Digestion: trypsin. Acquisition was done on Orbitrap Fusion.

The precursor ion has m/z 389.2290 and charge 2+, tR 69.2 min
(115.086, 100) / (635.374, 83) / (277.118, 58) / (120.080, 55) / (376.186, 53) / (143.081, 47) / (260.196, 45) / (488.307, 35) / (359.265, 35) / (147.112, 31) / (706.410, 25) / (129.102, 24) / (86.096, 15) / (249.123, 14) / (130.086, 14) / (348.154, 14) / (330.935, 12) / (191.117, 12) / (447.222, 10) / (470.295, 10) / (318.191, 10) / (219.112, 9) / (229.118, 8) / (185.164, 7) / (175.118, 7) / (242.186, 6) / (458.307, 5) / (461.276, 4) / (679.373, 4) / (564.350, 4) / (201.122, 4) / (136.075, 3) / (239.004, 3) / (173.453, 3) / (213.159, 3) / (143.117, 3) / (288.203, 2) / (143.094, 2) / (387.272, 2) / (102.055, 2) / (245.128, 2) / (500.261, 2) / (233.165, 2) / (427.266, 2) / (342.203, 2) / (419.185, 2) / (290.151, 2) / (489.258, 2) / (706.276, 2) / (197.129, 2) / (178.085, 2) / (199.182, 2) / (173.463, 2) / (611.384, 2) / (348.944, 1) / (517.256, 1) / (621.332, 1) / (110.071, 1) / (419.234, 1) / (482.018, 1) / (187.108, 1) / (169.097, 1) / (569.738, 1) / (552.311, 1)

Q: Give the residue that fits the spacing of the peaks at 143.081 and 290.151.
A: The difference is 147.070, which corresponds to phenylalanine (F), residue mass 147.068.

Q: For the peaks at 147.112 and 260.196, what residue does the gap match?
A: The gap comes to 113.084. The residue that fits is leucine or isoleucine (L/I), residue mass 113.084.

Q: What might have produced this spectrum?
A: AAFEVIK (99%)

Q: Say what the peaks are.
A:
86.096,Imm-L/I
102.055,Imm-E
115.086,a2
120.080,Imm-F
129.102,y1-H2O
130.086,y1-NH3
143.081,b2
147.112,y1
185.164,internal-VI-CO
191.117,internal-AF-CO
201.122,internal-EV-CO
213.159,internal-VI
219.112,internal-AF
229.118,internal-EV
242.186,y2-H2O
249.123,internal-FE-CO
260.196,y2
277.118,internal-FE
290.151,b3
318.191,y5^2
342.203,internal-EVI
348.154,internal-AFE
359.265,y3
376.186,internal-FEV
447.222,internal-AFEV
470.295,y4-H2O
488.307,y4
635.374,y5
706.410,y6

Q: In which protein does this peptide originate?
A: Methionine synthase (ABID13_001025, A0ABV2FTS0, Enterocloster citroniae), residues 681 to 687 (not unique: other genes encoding it, 3).